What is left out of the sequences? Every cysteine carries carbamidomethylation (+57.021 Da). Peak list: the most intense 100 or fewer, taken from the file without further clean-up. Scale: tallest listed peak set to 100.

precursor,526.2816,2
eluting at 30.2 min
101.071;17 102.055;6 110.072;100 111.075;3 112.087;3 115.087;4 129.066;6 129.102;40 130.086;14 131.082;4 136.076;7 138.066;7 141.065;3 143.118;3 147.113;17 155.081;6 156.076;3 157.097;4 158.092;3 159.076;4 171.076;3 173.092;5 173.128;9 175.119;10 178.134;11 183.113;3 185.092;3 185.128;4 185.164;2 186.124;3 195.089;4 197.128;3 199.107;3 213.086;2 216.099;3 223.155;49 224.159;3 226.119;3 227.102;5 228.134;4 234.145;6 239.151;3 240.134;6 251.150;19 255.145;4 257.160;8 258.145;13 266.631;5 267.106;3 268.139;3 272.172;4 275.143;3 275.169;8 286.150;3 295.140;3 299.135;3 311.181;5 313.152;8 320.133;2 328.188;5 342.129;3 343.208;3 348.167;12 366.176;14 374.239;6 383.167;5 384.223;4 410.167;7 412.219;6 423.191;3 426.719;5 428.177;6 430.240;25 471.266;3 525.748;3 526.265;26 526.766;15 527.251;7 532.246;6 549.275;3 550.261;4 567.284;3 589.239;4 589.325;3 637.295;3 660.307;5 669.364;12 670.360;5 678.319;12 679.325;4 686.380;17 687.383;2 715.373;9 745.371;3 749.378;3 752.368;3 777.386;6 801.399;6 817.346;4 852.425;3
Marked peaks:
147.113  y1 +K
275.169  y2 +Q
374.239  y3 +V
589.325  y5 +SQ
686.380  y6 +P
801.399  y7 +D
251.150  b2 +HI
366.176  b3 +D
550.261  b5 +PS
678.319  b6 +Q
777.386  b7 +V
129.102  y1-18
130.086  y1-17
257.160  y2-18
258.145  y2-17
348.167  b3-18
532.246  b5-18
266.631  b5-18^2
660.307  b6-18
223.155  a2
157.097  int(PS-28)
185.092  int(PS)
213.086  int(DP)
216.099  int(SQ)
228.134  int(QV)
295.140  int(PSQ-18)
313.152  int(PSQ)
412.219  int(PSQV)
428.177  int(DPSQ)
101.071  immonium Q
110.072  immonium H
111.075  immonium H isotope
224.159  a2 isotope
679.325  b6 isotope
687.383  y6 isotope
What it could be:
* HIDPSQVQK [99%]
Mods: none
Molecular formula: C45H74N14O15
Precursor error: +2.7 ppm
Intensity explained: 56%
Bonds covered: 7 of 8
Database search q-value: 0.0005
Neutral mass: 1050.549 Da
Termini: one end was not made by the enzyme

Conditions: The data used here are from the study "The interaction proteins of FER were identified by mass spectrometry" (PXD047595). Sample species: Arabidopsis thaliana. Recorded for this sample: genotype: FER-GFP transgenic; treatment: FER-GFP pull-down. For digestion, trypsin was used. Fragmentation was carried out by HCD, with Q Exactive Plus as the instrument.